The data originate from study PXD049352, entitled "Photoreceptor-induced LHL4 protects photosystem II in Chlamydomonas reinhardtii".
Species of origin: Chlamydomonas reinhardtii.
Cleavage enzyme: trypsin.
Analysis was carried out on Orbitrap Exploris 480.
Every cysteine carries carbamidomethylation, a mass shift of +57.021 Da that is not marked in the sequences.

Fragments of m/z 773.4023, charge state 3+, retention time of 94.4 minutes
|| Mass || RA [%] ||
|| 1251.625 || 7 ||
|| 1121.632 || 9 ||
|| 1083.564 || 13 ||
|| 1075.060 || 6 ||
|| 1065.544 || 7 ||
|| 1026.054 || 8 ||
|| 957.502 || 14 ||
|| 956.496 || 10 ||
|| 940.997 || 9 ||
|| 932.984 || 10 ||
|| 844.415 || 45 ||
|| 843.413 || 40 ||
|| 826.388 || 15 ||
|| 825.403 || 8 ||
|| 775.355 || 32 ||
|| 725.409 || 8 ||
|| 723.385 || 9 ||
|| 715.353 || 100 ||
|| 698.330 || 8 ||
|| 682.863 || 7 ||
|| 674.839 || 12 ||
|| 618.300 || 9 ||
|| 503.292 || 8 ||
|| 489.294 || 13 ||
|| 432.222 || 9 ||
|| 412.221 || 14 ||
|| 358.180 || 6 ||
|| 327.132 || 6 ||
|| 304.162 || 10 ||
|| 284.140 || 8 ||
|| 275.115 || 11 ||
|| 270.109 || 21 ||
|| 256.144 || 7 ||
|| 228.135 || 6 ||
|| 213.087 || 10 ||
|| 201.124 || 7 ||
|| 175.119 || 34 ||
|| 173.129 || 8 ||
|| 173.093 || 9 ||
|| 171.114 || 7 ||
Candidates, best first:
- GPNGLDLNKLKN[-17.0265]DIQPWQER	10%
- GPNGLDLN[-17.0265]KLKNDIQPWQER	10%
- GPN[-17.0265]GLDLNKLKNDIQPWQER	10%
Precursor neutral mass: 2317.185 Da
Fragment assignments (best match): 171.114 internal-GL; 175.119 y1; 228.135 internal-LN; 256.144 internal-PW-CO; 284.140 internal-PW; 304.162 y2; 358.180 y5++; 432.222 y3; 618.300 y4; 698.330 y5-NH3; 715.353 y5; 825.403 y6-H2O; 826.388 y6-NH3; 843.413 y6; 956.496 y7